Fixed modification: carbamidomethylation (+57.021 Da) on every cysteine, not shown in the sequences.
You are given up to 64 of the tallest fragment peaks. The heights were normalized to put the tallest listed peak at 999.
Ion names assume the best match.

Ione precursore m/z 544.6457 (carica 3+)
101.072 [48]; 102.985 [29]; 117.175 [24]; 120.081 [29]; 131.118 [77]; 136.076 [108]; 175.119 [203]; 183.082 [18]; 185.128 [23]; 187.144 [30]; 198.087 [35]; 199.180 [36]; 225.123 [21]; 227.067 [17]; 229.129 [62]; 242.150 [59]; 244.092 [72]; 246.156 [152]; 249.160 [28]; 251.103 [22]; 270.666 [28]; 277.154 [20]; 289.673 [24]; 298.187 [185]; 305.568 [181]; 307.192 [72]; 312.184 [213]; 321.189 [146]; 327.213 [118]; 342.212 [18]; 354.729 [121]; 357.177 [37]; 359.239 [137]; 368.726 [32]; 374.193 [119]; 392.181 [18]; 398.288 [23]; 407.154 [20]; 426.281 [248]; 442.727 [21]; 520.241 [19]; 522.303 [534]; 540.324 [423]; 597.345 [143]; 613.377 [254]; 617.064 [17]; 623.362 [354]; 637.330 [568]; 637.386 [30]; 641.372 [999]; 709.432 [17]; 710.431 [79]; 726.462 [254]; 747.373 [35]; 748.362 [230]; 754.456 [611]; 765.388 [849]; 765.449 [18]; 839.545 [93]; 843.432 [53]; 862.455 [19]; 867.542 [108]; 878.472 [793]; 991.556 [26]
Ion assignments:
175.119: y1 +R
246.156: y2 +A
359.239: y3 +L
522.303: y4 +Y
637.330: y5 +D
765.388: y6 +Q
878.472: y7 +L
991.556: y8 +L
327.213: b3 +RVA
426.281: b4 +V
540.324: b5 +N
270.666: b5 2+
641.372: b6 +T
321.189: b6 2+
754.456: b7 +L
867.542: b8 +L
229.129: y2-NH3
342.212: y3-NH3
747.373: y6-H2O
748.362: y6-NH3
374.193: y6-H2O 2+
120.081: b2-NH3 2+
623.362: b6-H2O
312.184: b6-H2O 2+
368.726: b7-H2O 2+
398.288: a4
613.377: a6
726.462: a7
839.545: a8
185.128: int. LA
242.150: int. LQ
244.092: int. QD
249.160: int. YL-CO
277.154: int. YL
357.177: int. LQD
392.181: int. DYL
407.154: int. QDY
520.241: int. LQDY
101.072: imm(Q)
136.076: imm(Y)
First choice: RVAVNTLLQDYLAR [high, 99%]
Precursor error: -0.1 ppm; Backbone bonds with an ion: 11 of 13; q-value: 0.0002; Protein match: Cartilage intermediate layer protein 2 (Cilp2, D3Z7H8); Observed mass: 1630.915 Da; Stretches of unproven order: R1-A3

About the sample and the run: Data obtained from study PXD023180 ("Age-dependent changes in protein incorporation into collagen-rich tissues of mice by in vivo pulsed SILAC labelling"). Sample origin: Mus musculus. The sample: treatment: pulsed SILAC heavy lysine diet. The sample was digested using trypsin. These are HCD spectra.